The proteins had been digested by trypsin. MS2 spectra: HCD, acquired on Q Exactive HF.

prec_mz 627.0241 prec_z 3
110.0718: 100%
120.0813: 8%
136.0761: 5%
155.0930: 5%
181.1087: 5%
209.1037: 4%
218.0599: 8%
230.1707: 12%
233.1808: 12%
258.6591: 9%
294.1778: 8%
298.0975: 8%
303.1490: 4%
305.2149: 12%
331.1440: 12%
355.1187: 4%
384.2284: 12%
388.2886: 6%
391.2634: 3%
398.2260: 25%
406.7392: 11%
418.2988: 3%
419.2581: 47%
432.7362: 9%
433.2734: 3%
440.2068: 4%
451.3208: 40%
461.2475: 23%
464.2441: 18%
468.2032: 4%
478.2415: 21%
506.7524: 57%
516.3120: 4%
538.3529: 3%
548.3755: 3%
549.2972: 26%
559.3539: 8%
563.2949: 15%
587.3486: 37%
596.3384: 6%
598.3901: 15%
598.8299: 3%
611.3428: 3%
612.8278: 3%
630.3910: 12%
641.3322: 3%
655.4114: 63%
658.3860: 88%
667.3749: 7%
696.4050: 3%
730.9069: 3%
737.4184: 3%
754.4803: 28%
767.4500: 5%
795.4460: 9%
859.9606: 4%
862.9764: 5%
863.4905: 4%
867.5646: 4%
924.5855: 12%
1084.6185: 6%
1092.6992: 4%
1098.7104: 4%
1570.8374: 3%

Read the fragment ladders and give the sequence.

For the precursor at m/z 627.0241 in charge state 3+, the neutral mass is 1878.050 Da.

y ions: C-terminus first, starting mass water plus a proton (19.018):
y1 451.3208: +432.3030 = K(+304.21)
y2 598.3901: +147.0693 = F
y3 655.4114: +57.0213 = G
y4 754.4803: +99.0689 = V
y5 867.5646: +113.0843 = L/I
y6 924.5855: +57.0209 = G
y7 1084.6185: +160.0330 = C(+57.02)
Intact peptide (MH+) less the final y ion: 794.44 = unidentified residues

Beginning at a proton (1.007), read the b ions from the N-terminus:
b1 419.2581: +418.2508 = N with the terminal +304.21
b2 516.3120: +97.0539 = P
b3 587.3486: +71.0366 = A
b4 658.3860: +71.0374 = A
b5 795.4460: +137.0600 = H

The spectrum is assigned to [TMTpro]-NPAAHC[Carbamidomethyl]GLVGFK[TMTpro], calculated mass 1878.043 Da. These steps cannot tell L from I.

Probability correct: 99%
Peak assignments: immonium H 110.0718 | immonium F 120.0813 | internal AH-CO 181.1087 | internal AH 209.1037 | internal C[Carbamidomethyl]G 218.0599 | internal HC[Carbamidomethyl] 298.0975 | cleaved tag 305.2149 | internal C[Carbamidomethyl]GL 331.1440 | internal HC[Carbamidomethyl]G 355.1187 | a1 391.2634 | b5(2+) 398.2260 | b1 419.2581 | y1 451.3208 | internal HC[Carbamidomethyl]GL 468.2032 | b6(2+) 478.2415 | b7(2+) 506.7524 | b2 516.3120 | a3 559.3539 | b8(2+) 563.2949 | b3 587.3486 | y2 598.3901 | y8(2+) 611.3428 | b9(2+) 612.8278 | a4 630.3910 | y3 655.4114 | b4 658.3860 | y11(2+) 730.9069 | y4 754.4803 | a5 767.4500 | b5 795.4460 | y5 867.5646 | y6 924.5855 | y7 1084.6185